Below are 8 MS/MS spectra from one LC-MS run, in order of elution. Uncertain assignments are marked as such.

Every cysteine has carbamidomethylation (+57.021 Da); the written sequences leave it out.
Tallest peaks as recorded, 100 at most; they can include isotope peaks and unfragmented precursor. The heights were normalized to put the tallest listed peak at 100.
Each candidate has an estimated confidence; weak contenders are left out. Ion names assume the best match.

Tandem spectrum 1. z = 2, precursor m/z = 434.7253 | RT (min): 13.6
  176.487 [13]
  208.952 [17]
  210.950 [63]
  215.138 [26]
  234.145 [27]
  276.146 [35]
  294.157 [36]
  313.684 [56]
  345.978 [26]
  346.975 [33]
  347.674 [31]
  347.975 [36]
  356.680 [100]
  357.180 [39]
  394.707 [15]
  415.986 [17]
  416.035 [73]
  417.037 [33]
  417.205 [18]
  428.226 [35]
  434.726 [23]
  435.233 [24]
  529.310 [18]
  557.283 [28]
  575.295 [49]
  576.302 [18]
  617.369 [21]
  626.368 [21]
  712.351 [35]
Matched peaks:
234.145 → y2
276.146 → b3-H2O
294.157 → b3
347.674 → y6-H2O^2
356.680 → y6^2
357.180 → y6^2 13C
428.226 → y4
434.726 → precursor^2
557.283 → y5-H2O
575.295 → y5
576.302 → y5 13C
712.351 → y6
What it could be: {"GVHFGHSK": "99%"}
Backbone bonds with an ion: 4 of 7; From protein: Small ribosomal subunit protein uS2 (rpsB, O67809); Residues: 13-20; Protein's organism: Aquifex aeolicus; Order not shown by the fragments: G1-V2, G5-H6, S7-K8

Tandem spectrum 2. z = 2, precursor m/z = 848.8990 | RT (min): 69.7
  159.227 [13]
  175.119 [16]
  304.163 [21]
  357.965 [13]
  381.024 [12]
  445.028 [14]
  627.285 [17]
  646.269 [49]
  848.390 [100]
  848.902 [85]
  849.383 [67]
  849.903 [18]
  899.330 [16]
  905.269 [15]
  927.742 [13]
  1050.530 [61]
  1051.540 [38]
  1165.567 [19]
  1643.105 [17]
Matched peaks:
627.285 → y5
646.269 → b6
1050.530 → y10
1051.540 → y10 13C
1165.567 → y11
What it could be: {"KEEGSDPGAVVYEGMK via the M+1 peak": "60%", "none of these": "40%"}

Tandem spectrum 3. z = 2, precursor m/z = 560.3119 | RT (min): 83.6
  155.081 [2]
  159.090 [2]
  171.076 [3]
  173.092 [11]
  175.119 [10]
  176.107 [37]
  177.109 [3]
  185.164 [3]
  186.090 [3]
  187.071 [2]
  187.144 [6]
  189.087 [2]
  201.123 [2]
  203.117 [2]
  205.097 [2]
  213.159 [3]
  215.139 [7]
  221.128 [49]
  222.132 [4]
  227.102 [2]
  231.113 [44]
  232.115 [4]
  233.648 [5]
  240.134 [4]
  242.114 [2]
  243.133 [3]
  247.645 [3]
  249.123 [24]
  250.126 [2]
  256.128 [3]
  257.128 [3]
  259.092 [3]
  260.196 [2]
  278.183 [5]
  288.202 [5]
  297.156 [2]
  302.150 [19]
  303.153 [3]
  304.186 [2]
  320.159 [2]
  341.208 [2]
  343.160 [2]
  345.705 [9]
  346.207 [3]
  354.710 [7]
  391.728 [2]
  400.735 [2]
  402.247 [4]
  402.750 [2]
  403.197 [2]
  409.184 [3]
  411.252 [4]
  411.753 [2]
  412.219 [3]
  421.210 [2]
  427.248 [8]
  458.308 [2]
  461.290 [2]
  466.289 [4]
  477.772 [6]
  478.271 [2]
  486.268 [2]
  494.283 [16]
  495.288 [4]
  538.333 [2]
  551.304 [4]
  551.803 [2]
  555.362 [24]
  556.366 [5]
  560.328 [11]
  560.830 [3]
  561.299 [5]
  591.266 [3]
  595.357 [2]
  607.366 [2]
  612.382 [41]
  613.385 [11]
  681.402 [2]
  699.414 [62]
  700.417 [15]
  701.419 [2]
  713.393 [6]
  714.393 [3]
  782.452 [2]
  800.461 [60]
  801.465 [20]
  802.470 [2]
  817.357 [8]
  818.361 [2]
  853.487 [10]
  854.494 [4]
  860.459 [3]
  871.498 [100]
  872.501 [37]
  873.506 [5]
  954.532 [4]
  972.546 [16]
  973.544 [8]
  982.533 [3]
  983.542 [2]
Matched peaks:
155.081 → internal GP
171.076 → internal TS-H2O
173.092 → internal TA
175.119 → y1
189.087 → internal TS
221.128 → a2
222.132 → a2 13C
231.113 → b2-H2O
232.115 → b2-H2O 13C
242.114 → internal SGP
249.123 → b2
250.126 → b2 13C
278.183 → y5^2
288.202 → y2
302.150 → b3-H2O
303.153 → b3-H2O 13C
320.159 → b3
341.208 → y7-H2O^2
343.160 → internal TSGP
391.728 → y8-H2O^2
400.735 → y8^2
403.197 → b4-H2O
421.210 → b4
427.248 → y9-H2O^2
458.308 → y4
477.772 → y10-H2O^2
478.271 → y10-H2O^2 13C
538.333 → y5-NH3
551.304 → precursor-H2O^2
551.803 → precursor-H2O^2 13C
555.362 → y5
556.366 → y5 13C
595.357 → y6-NH3
612.382 → y6
613.385 → y6 13C
681.402 → y7-H2O
699.414 → y7
700.417 → y7 13C
701.419 → y7 13C2
782.452 → y8-H2O
800.461 → y8
801.465 → y8 13C
802.470 → y8 13C2
853.487 → y9-H2O
854.494 → y9-H2O 13C
871.498 → y9
872.501 → y9 13C
873.506 → y9 13C2
954.532 → y10-H2O
972.546 → y10
973.544 → y10 13C
What it could be: {"FTATSGPGLLR": "99%"}
Backbone bonds with an ion: 9 of 10; From protein: Ferredoxin oxidoreductase alpha subunit (forA2, O67229); Residues: 92-102; Protein's organism: Aquifex aeolicus; Order not shown by the fragments: G8-L9

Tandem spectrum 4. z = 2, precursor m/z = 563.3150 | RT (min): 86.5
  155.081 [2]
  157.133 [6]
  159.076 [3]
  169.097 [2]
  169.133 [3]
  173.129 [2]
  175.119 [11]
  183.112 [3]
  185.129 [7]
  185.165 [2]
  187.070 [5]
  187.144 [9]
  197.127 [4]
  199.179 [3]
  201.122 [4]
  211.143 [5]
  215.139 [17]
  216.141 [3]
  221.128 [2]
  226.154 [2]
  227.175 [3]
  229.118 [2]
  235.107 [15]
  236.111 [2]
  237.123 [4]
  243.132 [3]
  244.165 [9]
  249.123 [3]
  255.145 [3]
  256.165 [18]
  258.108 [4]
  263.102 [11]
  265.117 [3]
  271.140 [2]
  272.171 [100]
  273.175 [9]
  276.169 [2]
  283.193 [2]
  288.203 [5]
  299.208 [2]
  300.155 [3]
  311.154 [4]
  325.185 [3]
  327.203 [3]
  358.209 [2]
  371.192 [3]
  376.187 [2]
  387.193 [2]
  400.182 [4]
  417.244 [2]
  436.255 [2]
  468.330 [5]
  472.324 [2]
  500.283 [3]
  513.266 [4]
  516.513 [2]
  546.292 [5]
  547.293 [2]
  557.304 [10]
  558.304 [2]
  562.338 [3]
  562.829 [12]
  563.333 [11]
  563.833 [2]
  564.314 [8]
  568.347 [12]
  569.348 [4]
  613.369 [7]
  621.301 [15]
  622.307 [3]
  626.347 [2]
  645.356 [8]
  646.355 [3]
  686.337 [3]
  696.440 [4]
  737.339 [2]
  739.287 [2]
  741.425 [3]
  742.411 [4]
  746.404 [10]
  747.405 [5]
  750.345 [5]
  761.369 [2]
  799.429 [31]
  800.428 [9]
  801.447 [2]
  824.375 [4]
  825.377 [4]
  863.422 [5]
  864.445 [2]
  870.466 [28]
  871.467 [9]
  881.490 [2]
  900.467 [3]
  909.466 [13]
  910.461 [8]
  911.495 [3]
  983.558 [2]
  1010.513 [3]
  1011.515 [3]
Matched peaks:
175.119 → y1
255.145 → y2-NH3
256.165 → b3
258.108 → internal AGE
272.171 → y2
273.175 → y2 13C
299.208 → a4
300.155 → internal GEI
327.203 → b4
371.192 → internal IAGE
387.193 → y3
500.283 → y4
513.266 → b6
613.369 → y5
626.347 → b7
742.411 → y6
799.429 → y7
800.428 → y7 13C
870.466 → y8
871.467 → y8 13C
983.558 → y9
What it could be: {"AAIAGEIIDPR": "99%"}
Backbone bonds with an ion: 9 of 10; From protein: Aconitate hydratase A (aco, O67656); Residues: 404-414; Protein's organism: Aquifex aeolicus; Order not shown by the fragments: none

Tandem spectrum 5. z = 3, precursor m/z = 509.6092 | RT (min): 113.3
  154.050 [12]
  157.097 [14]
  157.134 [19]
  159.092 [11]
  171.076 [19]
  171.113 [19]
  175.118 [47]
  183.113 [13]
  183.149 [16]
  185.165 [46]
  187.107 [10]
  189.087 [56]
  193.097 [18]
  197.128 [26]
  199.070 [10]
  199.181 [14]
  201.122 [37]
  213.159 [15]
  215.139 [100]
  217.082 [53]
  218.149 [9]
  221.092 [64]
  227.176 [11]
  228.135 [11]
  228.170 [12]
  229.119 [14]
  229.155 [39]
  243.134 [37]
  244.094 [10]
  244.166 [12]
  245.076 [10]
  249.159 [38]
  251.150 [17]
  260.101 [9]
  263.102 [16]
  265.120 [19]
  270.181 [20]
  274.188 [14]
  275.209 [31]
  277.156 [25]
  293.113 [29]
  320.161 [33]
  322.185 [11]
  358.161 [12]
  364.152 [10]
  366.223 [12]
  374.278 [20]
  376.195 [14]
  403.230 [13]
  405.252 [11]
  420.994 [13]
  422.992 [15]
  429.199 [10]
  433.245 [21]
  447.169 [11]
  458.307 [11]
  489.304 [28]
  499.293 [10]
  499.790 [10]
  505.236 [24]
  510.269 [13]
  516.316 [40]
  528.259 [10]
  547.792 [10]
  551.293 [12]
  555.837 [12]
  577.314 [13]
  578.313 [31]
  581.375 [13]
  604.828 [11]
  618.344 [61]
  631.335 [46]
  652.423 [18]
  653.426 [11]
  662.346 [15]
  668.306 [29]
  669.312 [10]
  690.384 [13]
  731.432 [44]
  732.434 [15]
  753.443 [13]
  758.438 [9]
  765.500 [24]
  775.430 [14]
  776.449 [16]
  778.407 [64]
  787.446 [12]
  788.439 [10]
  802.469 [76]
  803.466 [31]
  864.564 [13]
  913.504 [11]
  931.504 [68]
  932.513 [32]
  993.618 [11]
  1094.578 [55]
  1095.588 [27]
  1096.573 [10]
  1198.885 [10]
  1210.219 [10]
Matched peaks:
193.097 → a2
221.092 → b2
270.181 → internal GVI
275.209 → y2
320.161 → b3
358.161 → internal IED
364.152 → internal YEA
366.223 → y6^2
374.278 → y3
405.252 → a4
429.199 → internal AIED
433.245 → b4
489.304 → y4
547.792 → y9^2
618.344 → y5
731.432 → y6
732.434 → y6 13C
802.469 → y7
803.466 → y7 13C
913.504 → y8-H2O
931.504 → y8
932.513 → y8 13C
1094.578 → y9
1095.588 → y9 13C
What it could be: {"YGVIYEAIEDVKK": "99%"}
Backbone bonds with an ion: 10 of 12; From protein: Translation initiation factor IF-2 (infB, O67825); Residues: 684-696; Protein's organism: Aquifex aeolicus; Order not shown by the fragments: Y1-G2

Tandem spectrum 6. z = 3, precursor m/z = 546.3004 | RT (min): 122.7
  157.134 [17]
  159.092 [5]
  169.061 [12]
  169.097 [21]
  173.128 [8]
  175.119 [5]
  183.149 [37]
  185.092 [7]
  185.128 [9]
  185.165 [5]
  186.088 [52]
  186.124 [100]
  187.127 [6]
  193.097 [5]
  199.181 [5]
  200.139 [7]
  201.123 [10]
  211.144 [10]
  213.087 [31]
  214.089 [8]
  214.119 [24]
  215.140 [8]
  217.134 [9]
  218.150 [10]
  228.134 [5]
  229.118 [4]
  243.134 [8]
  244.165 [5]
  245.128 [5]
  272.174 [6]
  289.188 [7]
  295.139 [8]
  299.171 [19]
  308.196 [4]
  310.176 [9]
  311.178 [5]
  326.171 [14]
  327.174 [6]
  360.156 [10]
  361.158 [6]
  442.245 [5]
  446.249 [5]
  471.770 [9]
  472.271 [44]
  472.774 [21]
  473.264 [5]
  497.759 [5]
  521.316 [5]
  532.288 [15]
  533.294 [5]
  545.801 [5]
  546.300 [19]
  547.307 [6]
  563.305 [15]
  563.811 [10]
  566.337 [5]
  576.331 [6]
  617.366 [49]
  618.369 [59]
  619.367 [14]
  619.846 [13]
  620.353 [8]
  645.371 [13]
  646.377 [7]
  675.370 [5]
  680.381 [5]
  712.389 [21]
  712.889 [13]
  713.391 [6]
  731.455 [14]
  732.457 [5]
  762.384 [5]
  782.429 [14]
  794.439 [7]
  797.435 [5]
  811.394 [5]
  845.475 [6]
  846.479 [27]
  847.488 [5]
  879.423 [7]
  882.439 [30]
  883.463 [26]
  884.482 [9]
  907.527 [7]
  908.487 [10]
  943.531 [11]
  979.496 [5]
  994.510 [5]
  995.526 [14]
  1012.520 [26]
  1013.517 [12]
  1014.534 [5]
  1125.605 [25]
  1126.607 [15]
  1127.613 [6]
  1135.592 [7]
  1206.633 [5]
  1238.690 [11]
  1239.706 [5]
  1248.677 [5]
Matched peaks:
159.092 → immonium W
186.124 → a2
187.127 → a2 13C
200.139 → y2-H2O
201.123 → y2-NH3
214.119 → b2
218.150 → y2
289.188 → y3
299.171 → internal GQI
442.245 → y8^2
497.759 → y9-H2O^2
532.288 → y5
533.294 → y5 13C
546.300 → precursor^3
563.305 → y10^2
563.811 → y10^2 13C
619.846 → y11^2
645.371 → y6
646.377 → y6 13C
675.370 → y12-NH3^2
712.389 → y13^2
712.889 → y13^2 13C
713.391 → y13^2 13C2
782.429 → y7
994.510 → y9-H2O
1012.520 → y9
1013.517 → y9 13C
1125.605 → y10
1126.607 → y10 13C
1127.613 → y10 13C2
1238.690 → y11
What it could be: {"NVGQILETHLGWAAK": "99%"}
Backbone bonds with an ion: 10 of 14; From protein: DNA-directed RNA polymerase subunit beta (rpoB, O67762); Residues: 1212-1226; Protein's organism: Aquifex aeolicus; Order not shown by the fragments: N1-V2, G3-Q4, G11-W12, A14-K15

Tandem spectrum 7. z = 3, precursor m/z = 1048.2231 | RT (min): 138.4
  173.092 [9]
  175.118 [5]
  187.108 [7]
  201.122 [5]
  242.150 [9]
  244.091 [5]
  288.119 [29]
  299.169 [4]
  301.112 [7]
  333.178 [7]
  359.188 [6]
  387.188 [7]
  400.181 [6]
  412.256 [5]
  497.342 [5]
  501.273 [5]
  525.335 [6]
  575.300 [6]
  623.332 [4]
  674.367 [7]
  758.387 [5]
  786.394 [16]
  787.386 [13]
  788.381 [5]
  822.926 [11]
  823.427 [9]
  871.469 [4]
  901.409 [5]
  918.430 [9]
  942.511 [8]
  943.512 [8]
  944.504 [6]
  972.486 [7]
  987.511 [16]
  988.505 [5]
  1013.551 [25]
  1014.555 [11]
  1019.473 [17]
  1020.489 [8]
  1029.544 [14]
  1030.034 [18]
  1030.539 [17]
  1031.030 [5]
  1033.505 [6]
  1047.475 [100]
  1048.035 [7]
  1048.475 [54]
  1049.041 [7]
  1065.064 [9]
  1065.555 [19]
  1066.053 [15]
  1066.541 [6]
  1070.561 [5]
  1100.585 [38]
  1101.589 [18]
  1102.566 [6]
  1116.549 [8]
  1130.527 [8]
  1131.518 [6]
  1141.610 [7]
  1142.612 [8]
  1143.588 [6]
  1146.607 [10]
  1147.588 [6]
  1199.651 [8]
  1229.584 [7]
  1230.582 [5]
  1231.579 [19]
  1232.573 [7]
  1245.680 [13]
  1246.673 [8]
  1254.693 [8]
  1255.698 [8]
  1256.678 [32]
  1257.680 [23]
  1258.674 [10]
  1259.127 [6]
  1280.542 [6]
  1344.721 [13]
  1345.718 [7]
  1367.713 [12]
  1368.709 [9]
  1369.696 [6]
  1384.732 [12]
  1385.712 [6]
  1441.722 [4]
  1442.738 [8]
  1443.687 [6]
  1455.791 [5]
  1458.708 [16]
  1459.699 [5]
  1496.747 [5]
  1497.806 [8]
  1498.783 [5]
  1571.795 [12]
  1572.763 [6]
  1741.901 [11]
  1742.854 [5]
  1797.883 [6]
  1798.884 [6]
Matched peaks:
201.122 → a2
299.169 → internal LQG
301.112 → internal GNE
333.178 → y3
400.181 → internal VGNE
575.300 → y5
623.332 → b11^2
674.367 → y6
822.926 → b15^2
823.427 → b15^2 13C
1013.551 → y9
1014.555 → y9 13C
1033.505 → b9
1065.064 → b20^2
1100.585 → y10
1101.589 → y10 13C
1146.607 → b10
1199.651 → y11
1245.680 → b11
1246.673 → b11 13C
1256.678 → y12
1257.680 → y12 13C
1258.674 → y12 13C2
1344.721 → b12
1345.718 → b12 13C
1367.713 → y13-NH3
1368.709 → y13-NH3 13C
1384.732 → y13
1497.806 → y14
1498.783 → b14-NH3
What it could be: {"EVDYTKPTVLVVGNELQGVSPEIVEIADK via the M+1 peak": "98%"}
Backbone bonds with an ion: 13 of 28; From protein: tRNA (guanosine(18)-2'-O)-methyltransferase (trmH, O67577); Residues: 114-142; Protein's organism: Aquifex aeolicus; Order not shown by the fragments: E1-V9, G13-E15, P21-I23, E25-I26, A27-K29

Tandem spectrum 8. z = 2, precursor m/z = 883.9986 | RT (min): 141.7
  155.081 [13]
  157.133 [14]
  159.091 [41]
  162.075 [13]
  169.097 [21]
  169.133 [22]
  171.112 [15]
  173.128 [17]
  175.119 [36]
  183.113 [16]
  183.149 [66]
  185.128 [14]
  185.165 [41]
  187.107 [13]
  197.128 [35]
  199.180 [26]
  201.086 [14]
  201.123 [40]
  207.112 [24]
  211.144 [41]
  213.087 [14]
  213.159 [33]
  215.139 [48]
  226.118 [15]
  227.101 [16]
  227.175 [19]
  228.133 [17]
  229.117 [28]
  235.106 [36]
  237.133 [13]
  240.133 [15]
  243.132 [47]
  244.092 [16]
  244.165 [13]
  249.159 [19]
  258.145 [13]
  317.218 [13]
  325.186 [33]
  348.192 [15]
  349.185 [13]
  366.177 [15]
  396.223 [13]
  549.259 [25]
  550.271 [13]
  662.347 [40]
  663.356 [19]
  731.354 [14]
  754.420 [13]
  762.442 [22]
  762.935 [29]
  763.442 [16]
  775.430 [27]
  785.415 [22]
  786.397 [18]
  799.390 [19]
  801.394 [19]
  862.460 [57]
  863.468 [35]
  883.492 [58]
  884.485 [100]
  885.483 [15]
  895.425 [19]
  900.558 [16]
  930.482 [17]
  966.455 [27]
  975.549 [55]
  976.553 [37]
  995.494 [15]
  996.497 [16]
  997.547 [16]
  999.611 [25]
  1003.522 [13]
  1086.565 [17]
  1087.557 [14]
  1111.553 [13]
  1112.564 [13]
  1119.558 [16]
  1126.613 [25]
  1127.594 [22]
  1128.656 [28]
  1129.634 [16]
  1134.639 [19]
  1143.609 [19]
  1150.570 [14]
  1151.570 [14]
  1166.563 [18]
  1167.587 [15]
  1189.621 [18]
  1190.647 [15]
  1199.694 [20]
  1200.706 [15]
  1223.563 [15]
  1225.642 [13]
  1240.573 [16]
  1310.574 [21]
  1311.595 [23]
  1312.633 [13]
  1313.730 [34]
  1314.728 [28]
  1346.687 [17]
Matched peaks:
215.139 → a2
243.132 → b2
317.218 → y3
762.442 → y14^2
995.494 → b9
996.497 → b9 13C
999.611 → y9
1128.656 → y10
1199.694 → y11
1200.706 → y11 13C
1313.730 → y12
1314.728 → y12 13C
What it could be: {"ELPLNAEVEIEIVAVK via the M+1 peak": "55%", "none of these": "45%"}

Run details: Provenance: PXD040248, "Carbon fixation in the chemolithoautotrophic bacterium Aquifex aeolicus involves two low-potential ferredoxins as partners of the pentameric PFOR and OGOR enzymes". Material from Aquifex aeolicus was analysed. Experimental condition: strain: VF5; material: cells; medium: SME mineral medium with thiosulfate under H2/CO2; time: late exponential phase; extract: total protein extract (5% SDS), S-Trap digestion. Enzyme used for proteolysis: trypsin. Acquisition: HCD on Q Exactive.